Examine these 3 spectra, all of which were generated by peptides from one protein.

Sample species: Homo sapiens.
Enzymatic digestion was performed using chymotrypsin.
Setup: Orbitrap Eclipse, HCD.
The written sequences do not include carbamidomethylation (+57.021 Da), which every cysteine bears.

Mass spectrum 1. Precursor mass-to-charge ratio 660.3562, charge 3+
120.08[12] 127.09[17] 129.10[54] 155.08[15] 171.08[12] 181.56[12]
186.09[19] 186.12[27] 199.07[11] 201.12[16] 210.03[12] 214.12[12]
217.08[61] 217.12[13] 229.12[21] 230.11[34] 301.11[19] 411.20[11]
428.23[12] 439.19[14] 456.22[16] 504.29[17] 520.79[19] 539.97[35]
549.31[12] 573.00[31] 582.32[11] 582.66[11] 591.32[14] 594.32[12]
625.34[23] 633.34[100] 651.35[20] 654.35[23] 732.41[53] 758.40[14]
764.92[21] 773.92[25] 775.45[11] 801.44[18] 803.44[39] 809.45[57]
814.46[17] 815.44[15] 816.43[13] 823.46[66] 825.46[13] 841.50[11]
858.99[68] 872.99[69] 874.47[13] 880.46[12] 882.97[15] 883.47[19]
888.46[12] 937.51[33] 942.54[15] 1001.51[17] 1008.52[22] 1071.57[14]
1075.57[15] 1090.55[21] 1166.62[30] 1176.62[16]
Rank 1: RYLAEVATGEKRATVVES [confident]
Fragment ions:
  1075.57 y10
  1176.62 y11 +T
  504.29 b4
  633.34 b5 +E
  732.41 b6 +V
  803.44 b7 +A
  1090.55 b10 +TGE
  773.92 b14++
  823.46 b15++ +V
  872.99 b16++ +V
  937.51 b17++ +E
  217.08 y2-H2O
  764.92 b14-H2O++
  775.45 a7
  654.35 prec-H2O+++
  230.11 ATG internal

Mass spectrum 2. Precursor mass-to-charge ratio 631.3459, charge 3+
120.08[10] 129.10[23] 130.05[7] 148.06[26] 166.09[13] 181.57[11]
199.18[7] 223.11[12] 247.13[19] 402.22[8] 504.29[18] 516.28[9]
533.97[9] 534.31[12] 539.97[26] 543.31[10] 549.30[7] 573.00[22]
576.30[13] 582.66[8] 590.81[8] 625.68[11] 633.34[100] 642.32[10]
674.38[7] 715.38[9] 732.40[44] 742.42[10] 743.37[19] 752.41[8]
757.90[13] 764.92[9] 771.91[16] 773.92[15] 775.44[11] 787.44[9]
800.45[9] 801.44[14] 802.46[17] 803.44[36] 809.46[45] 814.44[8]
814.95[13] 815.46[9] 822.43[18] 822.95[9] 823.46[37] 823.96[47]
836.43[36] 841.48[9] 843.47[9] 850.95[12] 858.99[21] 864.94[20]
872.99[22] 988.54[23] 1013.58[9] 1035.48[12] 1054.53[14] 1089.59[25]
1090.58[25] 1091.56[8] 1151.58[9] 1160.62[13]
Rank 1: RYLAEVATGEKRATVVE [confident]
Fragment ions:
  148.06 y1 +E
  247.13 y2 +V
  674.38 y6
  988.54 y9 +GEK
  1089.59 y10 +T
  1160.62 y11 +A
  504.29 b4
  633.34 b5 +E
  732.40 b6 +V
  803.44 b7 +A
  402.22 b7++
  773.92 b14++
  823.46 b15++ +V
  872.99 b16++ +V
  130.05 y1-H2O
  715.38 b6-NH3
  764.92 b14-H2O++
  814.95 b15-NH3++
  775.44 a7
  625.68 prec-NH3+++
  823.96 b15++ 13C

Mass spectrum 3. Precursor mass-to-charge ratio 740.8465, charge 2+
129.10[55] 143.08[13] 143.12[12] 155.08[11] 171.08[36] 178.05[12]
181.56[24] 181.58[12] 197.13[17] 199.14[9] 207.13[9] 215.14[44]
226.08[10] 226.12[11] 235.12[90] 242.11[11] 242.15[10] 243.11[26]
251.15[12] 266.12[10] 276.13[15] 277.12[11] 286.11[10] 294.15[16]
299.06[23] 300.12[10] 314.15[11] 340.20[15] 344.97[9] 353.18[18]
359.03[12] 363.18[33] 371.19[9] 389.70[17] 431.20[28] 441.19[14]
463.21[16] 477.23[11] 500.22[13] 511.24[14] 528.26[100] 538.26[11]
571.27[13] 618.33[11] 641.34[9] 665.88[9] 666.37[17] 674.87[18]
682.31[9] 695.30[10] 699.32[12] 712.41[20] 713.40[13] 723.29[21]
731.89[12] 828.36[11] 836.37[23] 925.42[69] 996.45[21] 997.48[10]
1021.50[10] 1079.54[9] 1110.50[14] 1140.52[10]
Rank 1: EIQNAPEQACHLA [confident]
Fragment ions:
  340.20 y3 +HLA
  500.22 y4 +C
  571.27 y5 +A
  699.32 y6 +Q
  828.36 y7 +E
  925.42 y8 +P
  463.21 y8++
  996.45 y9 +A
  1110.50 y10 +N
  371.19 b3 +EIQ
  682.31 y6-NH3
  353.18 b3-H2O
  538.26 b5-H2O
  215.14 a2
  314.15 QNA internal

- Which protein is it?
  14-3-3 protein gamma (YWHAG, P61981).

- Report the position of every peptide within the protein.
  RYLAEVATGEKRATVVE (132-148), RYLAEVATGEKRATVVES (132-149), EIQNAPEQACHLA (185-197).

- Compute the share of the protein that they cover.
  31 of 247 residues covered (13%).